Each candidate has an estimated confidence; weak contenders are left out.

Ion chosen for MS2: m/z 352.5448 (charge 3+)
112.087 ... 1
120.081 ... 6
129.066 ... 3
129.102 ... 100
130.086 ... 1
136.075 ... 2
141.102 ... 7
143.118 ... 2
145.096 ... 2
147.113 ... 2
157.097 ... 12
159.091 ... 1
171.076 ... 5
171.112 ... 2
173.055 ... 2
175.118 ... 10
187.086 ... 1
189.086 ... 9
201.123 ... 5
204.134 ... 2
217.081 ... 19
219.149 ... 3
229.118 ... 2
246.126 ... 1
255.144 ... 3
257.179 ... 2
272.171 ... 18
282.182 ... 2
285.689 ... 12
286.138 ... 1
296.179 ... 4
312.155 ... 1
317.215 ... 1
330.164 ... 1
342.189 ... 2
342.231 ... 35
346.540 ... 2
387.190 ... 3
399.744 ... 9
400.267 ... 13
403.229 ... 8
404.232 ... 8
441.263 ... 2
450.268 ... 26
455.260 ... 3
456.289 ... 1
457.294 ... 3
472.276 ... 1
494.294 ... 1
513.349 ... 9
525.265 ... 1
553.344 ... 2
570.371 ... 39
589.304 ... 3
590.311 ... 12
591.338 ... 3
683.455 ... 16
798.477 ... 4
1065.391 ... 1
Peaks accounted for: y1 175.118, y2 272.171, y3 400.267, y4 513.349, y4++ 257.179, y5 570.371, y5++ 285.689, y6 683.455, y6++ 342.231, y7 798.477, y7++ 399.744, y8++ 450.268, b2 157.097, y2-NH3 255.144, y5-NH3 553.344, b6-H2O 525.265, a2 129.102, precursor-H2O+++ 346.540, int LG-CO 143.118, int LG 171.112, int TD-CO 189.086, int VT 201.123, int TD 217.081, int DL 229.118, int DLG 286.138, int TDL-H2O 312.155, int TDL 330.164, int TDLG 387.190, immonium R-NH3 112.087
First choice: GVTDLGLKPR
Certainty: 0.99
PTMs: none
Calculated mass: 1054.6135 Da
Error: -0.9 ppm
Cleavages seen: 8 of 9
Observed mass: 1054.613 Da
Order taken from the database: G1-V2

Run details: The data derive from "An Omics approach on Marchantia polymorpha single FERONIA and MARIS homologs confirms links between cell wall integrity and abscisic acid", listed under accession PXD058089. Sample organism: Marchantia polymorpha. Sample details: run type: fraction series; material: thallus with rhizoids; pooled conditions: Tak-1, Tak-2, Mpfer-1, Mpmri-1; extract: strong cation exchange fractionation; fraction: SCX fraction 8. Proteolysis was carried out with trypsin. Fragmentation was carried out by HCD, with Q Exactive Plus as the instrument.